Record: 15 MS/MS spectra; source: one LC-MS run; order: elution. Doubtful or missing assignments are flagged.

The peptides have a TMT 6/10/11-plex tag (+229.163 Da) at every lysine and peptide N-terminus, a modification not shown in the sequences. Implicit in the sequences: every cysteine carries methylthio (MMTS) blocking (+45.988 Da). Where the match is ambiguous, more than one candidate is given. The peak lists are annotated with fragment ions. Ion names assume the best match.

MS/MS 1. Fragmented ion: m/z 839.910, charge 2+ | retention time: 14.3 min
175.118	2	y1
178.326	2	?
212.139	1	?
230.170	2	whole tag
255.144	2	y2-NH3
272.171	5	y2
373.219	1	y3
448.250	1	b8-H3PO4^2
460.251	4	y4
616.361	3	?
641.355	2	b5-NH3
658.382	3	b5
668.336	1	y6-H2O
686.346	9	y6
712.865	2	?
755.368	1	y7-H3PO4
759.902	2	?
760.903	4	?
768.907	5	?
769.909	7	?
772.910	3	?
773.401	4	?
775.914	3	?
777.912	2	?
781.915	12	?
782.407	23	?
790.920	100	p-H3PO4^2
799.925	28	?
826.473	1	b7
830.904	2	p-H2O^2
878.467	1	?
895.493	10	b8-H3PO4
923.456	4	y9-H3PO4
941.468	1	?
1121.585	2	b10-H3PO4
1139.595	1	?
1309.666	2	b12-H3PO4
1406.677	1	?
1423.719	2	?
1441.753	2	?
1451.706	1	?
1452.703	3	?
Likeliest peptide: GSGARPAS(+79.97)PESTPR (95%)

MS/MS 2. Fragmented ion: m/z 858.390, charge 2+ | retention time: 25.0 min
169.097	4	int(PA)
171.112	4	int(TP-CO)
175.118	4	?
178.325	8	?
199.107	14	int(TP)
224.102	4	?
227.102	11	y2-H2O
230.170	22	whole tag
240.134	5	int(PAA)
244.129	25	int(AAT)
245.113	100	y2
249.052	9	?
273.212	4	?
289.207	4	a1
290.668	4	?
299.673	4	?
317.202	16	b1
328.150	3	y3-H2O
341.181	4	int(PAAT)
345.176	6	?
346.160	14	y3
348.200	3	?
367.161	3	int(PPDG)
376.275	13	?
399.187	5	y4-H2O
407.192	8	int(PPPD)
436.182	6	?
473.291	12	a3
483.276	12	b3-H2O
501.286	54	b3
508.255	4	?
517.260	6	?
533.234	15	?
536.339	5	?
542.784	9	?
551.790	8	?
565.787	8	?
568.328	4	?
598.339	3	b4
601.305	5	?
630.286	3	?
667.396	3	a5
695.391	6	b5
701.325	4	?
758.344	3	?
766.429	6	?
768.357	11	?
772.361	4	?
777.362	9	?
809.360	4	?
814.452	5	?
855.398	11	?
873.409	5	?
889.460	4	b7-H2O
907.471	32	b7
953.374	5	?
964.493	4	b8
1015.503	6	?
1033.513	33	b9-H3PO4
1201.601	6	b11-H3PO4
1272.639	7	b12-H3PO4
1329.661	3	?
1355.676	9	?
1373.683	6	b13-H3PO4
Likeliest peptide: SPSPPPDGS(+79.97)PAATPE (99%)

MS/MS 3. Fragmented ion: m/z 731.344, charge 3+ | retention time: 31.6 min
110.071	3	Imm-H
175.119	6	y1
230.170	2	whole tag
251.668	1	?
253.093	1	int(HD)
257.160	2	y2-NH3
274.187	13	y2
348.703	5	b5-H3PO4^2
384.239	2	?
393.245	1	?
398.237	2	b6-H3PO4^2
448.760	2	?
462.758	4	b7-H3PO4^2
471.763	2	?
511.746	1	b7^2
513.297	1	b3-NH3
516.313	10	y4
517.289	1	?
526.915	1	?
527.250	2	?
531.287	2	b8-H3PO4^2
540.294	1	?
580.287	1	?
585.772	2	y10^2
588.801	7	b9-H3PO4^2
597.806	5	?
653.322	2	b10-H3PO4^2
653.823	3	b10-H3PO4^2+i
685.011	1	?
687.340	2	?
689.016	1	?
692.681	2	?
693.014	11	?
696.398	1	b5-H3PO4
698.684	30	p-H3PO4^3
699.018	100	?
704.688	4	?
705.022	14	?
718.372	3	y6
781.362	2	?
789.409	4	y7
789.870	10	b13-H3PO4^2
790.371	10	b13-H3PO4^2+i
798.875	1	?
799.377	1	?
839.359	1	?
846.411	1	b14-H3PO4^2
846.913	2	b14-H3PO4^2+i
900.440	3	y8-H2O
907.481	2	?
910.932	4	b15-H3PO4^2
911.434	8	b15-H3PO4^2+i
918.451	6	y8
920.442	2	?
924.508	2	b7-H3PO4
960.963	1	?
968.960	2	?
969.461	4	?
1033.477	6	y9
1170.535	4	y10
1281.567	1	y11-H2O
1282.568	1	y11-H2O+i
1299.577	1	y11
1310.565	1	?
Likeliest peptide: GRSPS(+79.97)VEHDEASDLEVR (70%); GRS(+79.97)PSVEHDEASDLEVR (30%)

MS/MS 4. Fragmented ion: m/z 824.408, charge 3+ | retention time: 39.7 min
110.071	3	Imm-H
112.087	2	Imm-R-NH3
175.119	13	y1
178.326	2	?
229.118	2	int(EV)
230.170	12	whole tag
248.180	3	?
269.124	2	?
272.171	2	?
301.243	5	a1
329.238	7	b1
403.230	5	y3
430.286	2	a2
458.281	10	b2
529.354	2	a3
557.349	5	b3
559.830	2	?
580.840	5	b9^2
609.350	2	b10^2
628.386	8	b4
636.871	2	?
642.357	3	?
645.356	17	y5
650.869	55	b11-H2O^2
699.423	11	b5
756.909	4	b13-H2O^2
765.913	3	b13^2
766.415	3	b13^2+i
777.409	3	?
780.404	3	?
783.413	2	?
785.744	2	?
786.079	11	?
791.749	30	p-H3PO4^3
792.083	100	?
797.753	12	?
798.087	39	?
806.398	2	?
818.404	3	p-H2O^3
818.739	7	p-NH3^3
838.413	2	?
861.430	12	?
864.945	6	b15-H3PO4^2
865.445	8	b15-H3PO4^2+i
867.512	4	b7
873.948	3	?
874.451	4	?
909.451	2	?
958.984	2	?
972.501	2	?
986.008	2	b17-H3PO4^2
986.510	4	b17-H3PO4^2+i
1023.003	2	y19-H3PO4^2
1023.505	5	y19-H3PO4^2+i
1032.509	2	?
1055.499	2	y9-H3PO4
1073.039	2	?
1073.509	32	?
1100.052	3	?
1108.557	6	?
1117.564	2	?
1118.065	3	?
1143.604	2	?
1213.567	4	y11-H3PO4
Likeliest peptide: VEVAAPAHRGTPDT(+79.97)DLEVQ(+0.98)R (90%)

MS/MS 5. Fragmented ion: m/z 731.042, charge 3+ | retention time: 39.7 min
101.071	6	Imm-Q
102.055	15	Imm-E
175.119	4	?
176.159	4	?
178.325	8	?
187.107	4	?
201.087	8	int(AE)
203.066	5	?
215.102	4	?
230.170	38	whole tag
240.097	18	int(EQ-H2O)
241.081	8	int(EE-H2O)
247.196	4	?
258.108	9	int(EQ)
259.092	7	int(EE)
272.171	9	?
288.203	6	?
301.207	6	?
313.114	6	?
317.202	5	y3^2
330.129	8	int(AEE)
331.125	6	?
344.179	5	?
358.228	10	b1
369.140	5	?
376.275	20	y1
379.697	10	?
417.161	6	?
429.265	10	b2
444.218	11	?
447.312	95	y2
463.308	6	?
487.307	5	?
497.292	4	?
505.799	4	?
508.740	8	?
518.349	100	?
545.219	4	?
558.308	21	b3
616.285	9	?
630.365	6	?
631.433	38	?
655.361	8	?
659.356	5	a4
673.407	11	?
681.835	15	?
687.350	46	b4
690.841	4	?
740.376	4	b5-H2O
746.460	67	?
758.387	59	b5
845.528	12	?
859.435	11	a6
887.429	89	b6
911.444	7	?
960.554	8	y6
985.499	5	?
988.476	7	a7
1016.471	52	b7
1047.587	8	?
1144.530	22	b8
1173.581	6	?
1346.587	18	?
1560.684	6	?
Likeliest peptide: QAEEAEEQSNVNWAK (75%)

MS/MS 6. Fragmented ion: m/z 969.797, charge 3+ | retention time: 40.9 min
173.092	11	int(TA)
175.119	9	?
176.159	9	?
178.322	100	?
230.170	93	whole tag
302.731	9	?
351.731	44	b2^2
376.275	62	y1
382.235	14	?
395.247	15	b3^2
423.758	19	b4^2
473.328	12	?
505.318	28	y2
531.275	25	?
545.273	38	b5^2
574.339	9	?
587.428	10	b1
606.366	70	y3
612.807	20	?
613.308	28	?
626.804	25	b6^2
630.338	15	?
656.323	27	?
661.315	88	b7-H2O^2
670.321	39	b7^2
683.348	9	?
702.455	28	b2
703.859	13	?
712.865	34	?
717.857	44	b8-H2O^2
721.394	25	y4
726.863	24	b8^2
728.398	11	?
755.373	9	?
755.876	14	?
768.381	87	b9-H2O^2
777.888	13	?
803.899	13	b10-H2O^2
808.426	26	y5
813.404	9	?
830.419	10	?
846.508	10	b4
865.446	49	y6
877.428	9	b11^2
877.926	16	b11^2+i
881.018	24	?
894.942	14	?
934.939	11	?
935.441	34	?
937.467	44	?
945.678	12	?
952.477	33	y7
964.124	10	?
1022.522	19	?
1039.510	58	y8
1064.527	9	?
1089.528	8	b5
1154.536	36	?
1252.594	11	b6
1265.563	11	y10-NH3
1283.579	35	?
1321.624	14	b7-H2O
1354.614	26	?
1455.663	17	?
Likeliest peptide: KDSGY(+79.97)YSLTAENSSGSDTQ(+0.98)K via the M+1 peak (90%)

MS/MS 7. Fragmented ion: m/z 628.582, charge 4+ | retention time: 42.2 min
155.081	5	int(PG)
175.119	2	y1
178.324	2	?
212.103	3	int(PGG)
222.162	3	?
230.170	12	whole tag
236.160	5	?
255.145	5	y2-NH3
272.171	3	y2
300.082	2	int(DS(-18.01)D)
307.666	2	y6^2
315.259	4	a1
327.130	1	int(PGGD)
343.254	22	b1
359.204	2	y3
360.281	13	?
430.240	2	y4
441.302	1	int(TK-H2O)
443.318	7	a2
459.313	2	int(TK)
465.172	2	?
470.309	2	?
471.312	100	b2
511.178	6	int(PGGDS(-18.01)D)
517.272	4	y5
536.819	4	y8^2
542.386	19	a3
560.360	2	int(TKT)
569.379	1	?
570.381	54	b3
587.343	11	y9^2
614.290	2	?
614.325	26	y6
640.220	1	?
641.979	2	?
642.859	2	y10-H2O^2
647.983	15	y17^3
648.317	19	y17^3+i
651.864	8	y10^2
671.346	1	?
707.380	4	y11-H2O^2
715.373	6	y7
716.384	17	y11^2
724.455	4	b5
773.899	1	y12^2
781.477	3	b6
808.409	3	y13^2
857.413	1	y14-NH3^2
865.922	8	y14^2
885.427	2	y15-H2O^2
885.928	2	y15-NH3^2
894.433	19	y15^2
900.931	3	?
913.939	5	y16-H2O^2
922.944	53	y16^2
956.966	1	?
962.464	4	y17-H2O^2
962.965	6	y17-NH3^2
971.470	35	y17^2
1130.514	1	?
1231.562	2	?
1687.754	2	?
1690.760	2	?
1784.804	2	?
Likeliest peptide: LQVPGGDS(-18.01)DEETKTPSASPR (85%)

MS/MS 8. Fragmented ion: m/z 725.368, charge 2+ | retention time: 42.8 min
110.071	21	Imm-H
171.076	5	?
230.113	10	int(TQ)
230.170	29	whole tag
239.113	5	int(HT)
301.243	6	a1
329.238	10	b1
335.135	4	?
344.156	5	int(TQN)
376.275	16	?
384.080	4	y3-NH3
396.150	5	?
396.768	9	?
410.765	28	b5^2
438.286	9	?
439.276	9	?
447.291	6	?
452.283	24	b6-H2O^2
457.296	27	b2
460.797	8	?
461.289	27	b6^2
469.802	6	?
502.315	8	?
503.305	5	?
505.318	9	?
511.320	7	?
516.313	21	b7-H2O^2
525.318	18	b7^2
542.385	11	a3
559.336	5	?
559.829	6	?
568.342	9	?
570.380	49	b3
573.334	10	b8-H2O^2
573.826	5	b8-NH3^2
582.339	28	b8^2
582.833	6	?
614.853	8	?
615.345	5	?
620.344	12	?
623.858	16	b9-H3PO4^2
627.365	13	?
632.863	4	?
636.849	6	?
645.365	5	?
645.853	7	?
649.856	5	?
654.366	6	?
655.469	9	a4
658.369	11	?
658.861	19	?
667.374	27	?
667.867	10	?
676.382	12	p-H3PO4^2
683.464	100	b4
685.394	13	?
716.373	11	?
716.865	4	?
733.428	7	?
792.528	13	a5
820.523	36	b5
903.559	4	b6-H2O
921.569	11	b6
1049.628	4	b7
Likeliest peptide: VQLLHTQNT(+79.97)S (70%); VQLLHTQNTS(+79.97) (30%)

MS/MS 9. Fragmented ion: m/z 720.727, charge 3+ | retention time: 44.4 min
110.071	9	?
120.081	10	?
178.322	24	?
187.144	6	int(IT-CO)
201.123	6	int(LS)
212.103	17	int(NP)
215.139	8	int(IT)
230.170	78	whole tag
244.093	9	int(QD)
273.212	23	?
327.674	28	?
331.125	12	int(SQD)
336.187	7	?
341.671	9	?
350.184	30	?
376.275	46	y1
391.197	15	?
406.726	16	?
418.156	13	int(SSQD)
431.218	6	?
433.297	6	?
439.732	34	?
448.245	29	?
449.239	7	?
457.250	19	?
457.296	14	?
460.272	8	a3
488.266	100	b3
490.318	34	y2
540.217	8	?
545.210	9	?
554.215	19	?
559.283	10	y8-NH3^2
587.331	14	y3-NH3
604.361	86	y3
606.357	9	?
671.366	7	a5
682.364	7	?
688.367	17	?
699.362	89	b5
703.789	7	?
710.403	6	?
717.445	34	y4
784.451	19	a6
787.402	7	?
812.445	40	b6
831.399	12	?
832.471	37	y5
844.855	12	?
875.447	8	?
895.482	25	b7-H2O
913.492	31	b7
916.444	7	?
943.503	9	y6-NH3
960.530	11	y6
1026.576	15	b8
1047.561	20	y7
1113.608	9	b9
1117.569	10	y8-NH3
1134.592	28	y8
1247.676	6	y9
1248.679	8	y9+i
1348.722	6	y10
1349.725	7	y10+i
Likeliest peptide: SGNPNITLSSQDINNK (75%)

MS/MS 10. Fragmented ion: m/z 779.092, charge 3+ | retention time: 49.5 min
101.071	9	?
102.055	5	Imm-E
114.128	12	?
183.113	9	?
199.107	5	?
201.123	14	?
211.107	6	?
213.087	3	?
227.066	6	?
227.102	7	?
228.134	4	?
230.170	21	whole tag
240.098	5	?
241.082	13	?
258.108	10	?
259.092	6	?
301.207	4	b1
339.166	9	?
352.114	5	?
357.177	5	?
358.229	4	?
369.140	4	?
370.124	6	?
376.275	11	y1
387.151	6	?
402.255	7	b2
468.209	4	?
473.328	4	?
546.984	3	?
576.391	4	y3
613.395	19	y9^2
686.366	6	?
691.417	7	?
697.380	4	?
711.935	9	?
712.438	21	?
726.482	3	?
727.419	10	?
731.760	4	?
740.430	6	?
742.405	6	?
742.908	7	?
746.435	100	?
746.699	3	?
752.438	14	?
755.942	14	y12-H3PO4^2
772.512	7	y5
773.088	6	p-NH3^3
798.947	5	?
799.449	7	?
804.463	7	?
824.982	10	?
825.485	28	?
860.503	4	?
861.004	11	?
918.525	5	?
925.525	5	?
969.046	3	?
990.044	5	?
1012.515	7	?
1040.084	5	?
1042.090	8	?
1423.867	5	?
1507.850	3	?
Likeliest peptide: ATPLNSES(+79.97)PVRTPVTVK via the M+1 peak (20%); AT(+79.97)PLN(+0.98)SESPVRTPVTVK (5%)

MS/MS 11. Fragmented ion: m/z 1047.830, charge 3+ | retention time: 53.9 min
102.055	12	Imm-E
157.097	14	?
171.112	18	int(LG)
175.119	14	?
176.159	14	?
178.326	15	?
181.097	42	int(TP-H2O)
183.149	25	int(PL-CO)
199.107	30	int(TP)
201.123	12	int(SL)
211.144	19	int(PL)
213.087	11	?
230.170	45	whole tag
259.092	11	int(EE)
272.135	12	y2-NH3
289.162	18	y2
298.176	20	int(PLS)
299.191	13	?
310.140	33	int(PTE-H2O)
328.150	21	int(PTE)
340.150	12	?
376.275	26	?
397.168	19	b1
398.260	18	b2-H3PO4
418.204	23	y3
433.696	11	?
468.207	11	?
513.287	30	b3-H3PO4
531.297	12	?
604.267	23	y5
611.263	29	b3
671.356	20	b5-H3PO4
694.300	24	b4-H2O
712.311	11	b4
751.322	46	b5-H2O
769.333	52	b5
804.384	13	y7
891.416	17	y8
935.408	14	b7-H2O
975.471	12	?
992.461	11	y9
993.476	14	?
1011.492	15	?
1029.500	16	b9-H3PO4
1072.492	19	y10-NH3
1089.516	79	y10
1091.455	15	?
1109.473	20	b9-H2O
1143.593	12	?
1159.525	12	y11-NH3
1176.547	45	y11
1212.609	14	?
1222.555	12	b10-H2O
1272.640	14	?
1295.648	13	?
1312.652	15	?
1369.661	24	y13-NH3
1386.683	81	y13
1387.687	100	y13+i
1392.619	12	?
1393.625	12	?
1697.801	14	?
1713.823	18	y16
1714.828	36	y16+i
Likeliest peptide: S(+79.97)VDTGPSSSLSTPTEPLSPTSSLGEERN (99%)

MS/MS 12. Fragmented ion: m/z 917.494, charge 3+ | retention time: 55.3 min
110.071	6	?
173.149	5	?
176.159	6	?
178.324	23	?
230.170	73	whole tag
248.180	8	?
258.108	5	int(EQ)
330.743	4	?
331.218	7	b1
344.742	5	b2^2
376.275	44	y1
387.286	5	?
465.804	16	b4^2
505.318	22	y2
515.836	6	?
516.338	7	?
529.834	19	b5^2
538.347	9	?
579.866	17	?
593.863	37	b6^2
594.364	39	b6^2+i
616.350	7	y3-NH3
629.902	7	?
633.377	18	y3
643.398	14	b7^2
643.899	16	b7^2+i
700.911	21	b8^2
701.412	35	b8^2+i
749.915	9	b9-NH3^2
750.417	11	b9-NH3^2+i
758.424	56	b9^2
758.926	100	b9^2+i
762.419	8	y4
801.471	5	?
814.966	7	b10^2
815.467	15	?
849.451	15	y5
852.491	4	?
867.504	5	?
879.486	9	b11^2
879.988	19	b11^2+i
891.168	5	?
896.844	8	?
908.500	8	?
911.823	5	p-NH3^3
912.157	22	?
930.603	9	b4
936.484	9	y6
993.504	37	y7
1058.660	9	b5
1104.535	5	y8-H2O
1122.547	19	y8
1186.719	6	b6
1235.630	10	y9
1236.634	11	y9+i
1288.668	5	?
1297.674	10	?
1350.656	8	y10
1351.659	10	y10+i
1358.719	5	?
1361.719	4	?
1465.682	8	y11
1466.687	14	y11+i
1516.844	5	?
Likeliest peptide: TKLEQQVDDLEGSSEQEK (75%)

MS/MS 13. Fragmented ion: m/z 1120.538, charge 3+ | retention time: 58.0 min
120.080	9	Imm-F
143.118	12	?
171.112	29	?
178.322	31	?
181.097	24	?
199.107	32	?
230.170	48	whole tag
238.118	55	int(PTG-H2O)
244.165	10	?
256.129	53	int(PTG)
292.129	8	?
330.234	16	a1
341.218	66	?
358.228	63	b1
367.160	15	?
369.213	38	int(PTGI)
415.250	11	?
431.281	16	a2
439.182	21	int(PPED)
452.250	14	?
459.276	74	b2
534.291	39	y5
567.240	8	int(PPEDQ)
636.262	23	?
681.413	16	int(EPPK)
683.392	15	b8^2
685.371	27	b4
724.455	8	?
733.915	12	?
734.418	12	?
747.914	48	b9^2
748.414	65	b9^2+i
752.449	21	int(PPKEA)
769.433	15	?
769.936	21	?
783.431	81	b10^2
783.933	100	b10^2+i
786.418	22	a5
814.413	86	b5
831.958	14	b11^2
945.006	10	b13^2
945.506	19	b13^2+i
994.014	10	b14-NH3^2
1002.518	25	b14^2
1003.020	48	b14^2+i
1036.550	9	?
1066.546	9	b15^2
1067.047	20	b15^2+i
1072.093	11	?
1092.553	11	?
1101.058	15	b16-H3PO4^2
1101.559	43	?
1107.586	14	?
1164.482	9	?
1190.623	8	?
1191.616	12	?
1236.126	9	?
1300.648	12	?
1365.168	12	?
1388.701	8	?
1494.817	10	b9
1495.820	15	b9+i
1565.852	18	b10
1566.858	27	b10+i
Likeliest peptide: QTPEEPPKEAPPEDQS(+79.97)PTAEEPTGIF (95%)

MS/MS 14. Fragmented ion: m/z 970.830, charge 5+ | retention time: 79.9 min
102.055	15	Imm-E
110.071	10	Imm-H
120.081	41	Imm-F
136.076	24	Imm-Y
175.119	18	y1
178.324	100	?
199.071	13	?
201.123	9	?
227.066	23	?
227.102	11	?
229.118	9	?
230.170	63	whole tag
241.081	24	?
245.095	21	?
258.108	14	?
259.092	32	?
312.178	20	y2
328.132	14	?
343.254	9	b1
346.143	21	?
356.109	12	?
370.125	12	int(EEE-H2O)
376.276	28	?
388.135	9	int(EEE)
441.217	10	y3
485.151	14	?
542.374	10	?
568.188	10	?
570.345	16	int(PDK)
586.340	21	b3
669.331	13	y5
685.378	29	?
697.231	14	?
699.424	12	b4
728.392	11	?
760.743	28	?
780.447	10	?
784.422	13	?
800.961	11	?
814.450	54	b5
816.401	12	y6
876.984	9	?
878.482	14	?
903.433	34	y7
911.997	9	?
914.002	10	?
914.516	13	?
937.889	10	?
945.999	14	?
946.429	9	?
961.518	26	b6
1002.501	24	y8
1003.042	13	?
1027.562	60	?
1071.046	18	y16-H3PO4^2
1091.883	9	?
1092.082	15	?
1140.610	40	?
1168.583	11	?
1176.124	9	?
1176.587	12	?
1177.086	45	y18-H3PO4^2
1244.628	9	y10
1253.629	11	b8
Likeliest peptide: LNEIDFYEAFM(+15.99)EEPMT(+79.97)IPDKPN(+0.98)S(+79.97)EEEIVSFVEEHR via the M+1 peak (55%); LNEIDFYEAFM(+15.99)EEPMT(+79.97)IPDKPNS(+79.97)EEEIVSFVEEHR via the M+2 peak (15%); LNEIDFYEAFMEEPM(+15.99)T(+79.97)IPDKPNS(+79.97)EEEIVSFVEEHR via the M+2 peak (15%)

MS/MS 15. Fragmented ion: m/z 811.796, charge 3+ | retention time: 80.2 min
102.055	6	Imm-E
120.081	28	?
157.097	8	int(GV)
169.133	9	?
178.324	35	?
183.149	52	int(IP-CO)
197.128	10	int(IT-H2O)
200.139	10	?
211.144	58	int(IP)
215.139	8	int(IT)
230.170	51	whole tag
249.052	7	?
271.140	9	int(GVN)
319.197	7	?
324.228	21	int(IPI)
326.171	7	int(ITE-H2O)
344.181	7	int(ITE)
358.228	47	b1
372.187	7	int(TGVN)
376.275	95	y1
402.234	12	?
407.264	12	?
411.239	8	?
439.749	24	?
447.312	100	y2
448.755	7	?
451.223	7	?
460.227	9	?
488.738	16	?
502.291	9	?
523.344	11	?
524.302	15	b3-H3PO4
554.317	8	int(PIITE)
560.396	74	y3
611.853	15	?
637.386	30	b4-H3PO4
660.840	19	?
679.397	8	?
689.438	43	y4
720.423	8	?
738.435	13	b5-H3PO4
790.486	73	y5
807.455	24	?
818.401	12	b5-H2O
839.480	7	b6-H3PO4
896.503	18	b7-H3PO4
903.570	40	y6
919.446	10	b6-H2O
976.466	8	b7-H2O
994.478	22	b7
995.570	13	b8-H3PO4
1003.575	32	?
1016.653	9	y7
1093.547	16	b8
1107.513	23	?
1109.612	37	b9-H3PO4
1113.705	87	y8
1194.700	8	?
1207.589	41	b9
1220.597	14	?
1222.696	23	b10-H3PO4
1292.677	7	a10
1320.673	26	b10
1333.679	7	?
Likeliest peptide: QPS(+79.97)ITTGVNIPIITELAK (99%)

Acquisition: Source organism: Mus musculus. The study asks how the natural compound Corylin delays aging in mice, using proteome, phosphoproteome and lysine acetylome profiling of quadriceps, kidney and liver from male and female mice. Young, aged, and aged Corylin-treated mice are compared, with samples multiplexed by TMT 10-plex labeling alongside a pooled reference channel. These runs are the phosphoproteome part. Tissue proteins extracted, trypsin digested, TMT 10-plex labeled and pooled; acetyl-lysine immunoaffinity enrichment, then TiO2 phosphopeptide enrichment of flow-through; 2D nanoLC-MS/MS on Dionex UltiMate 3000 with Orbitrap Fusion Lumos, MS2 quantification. Conditions of this sample: strain: C57BL/6J; material: quadriceps muscle; extract: TiO2 phosphopeptide enrichment (acetyl-lysine flow-through); sex: female; mixed groups: young, aged, aged + Corylin, pooled reference. Proteins were digested with trypsin. Acquisition instrument: Orbitrap Fusion Lumos.